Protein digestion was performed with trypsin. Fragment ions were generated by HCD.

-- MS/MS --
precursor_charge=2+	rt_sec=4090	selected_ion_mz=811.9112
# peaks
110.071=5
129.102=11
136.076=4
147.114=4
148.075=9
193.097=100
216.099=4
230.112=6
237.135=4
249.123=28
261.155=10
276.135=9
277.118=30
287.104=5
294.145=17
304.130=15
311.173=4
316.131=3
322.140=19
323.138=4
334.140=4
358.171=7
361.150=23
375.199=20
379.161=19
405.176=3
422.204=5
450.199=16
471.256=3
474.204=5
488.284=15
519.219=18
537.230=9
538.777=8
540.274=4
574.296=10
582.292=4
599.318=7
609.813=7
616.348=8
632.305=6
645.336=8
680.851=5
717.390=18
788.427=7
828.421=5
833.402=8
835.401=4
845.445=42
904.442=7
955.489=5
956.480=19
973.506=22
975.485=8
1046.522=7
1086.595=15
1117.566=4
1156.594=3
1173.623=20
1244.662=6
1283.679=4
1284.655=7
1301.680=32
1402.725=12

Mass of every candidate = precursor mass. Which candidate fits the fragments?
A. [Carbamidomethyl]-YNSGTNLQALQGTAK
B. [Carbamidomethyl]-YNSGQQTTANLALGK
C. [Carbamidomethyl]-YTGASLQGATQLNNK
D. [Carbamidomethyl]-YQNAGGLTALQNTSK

[Carbamidomethyl]-YTGASLQGATQLNNK, option C. b and y ions matched: 2 for A, 2 for B, 19 for C and 4 for D.

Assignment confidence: fairly confident
What each peak is: y1-H2O = 129.102; Imm-Y = 136.076; y1 = 147.114; a1 = 193.097; internal GAS = 216.099; internal TQ = 230.112; y2 = 261.155; a2 = 294.145; b2-H2O = 304.130; b2 = 322.140; y3-NH3 = 358.171; b3-H2O = 361.150; y3 = 375.199; b3 = 379.161; a4 = 422.204; b4 = 450.199; y4-NH3 = 471.256; y4 = 488.284; b5-H2O = 519.219; b5 = 537.230; y5-NH3 = 599.318; y5 = 616.348; b6-H2O = 632.305; y6 = 717.390; y7 = 788.427; y8-NH3 = 828.421; b8 = 835.401; y8 = 845.445; y9-H2O = 955.489; y9-NH3 = 956.480; y9 = 973.506; y10 = 1086.595; y11-NH3 = 1156.594; y11 = 1173.623; y12 = 1244.662; y13-H2O = 1283.679; y13-NH3 = 1284.655; y13 = 1301.680; y14 = 1402.725